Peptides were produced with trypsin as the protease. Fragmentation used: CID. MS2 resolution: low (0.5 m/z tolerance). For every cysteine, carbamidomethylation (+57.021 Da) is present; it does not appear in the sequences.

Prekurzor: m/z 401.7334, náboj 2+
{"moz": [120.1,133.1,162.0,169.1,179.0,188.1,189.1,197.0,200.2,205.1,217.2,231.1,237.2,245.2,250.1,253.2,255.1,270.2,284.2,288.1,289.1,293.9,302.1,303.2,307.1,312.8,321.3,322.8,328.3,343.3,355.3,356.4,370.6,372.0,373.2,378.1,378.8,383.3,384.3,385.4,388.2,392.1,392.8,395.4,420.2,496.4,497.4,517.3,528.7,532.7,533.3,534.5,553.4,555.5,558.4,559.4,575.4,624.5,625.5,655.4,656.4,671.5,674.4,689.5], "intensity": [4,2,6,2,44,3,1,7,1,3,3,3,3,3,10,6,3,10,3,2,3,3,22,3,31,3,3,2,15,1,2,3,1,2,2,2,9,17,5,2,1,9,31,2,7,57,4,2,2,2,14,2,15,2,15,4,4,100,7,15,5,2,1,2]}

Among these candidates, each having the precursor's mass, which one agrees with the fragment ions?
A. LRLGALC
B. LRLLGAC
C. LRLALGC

Select B (LRLLGAC).

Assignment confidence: 99%
Annotated peaks: 179.0 -> y1, 250.1 -> y2, 253.2 -> b2-17, 270.2 -> b2, 289.1 -> y3-18, 307.1 -> y3, 355.3 -> a3, 383.3 -> b3, 384.3 -> b3 13C, 392.8 -> parent-18^2, 420.2 -> y4, 496.4 -> b4, 497.4 -> b4 13C, 533.3 -> y5, 534.5 -> y5 13C, 553.4 -> b5, 624.5 -> b6, 625.5 -> b6 13C